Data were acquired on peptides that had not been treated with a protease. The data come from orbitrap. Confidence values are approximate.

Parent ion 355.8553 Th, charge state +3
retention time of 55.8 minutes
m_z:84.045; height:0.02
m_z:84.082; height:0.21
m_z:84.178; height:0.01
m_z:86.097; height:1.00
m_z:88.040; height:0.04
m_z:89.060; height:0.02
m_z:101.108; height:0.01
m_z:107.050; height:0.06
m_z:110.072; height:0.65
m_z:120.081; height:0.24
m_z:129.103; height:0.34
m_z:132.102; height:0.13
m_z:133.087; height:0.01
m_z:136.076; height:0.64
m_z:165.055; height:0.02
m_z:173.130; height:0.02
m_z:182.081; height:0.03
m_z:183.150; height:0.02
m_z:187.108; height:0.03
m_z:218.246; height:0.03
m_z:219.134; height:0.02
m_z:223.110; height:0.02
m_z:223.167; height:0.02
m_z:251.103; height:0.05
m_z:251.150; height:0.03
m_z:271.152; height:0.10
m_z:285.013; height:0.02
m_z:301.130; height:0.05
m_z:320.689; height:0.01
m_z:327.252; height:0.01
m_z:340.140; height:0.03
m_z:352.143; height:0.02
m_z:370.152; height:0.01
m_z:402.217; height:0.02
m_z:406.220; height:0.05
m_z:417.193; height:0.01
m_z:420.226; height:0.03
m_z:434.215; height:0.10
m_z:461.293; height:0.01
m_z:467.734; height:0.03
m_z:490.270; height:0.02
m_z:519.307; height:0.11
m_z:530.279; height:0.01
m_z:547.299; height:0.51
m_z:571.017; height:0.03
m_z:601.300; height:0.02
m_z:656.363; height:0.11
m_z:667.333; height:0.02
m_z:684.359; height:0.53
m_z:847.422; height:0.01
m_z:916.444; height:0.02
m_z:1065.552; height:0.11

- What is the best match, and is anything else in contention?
    RNYLHYSL, 0.99

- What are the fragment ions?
  86.097 L/I immonium; 110.072 H immonium; 136.076 Y immonium; 684.359 b5+; 547.299 b4+; 132.102 y1+; 1065.552 p+; 656.363 a5+; 519.307 a4+; 434.215 b3+; 271.152 b2+; 301.130 internal-HY; 406.220 a3+; 251.103 internal-YS; 251.150 internal-LH; 467.734 b7++; 916.444 b7-H2O+; 223.110 internal-YS-CO; 667.333 b5-NH3+; 219.134 y2+; 530.279 b4-NH3+; 847.422 b6+; 417.193 b3-NH3+

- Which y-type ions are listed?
  y1 and y2.

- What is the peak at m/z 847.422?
  m/z 847.422 is due to b6+, that is, the first 6 residues (RNYLHY), charge 1+.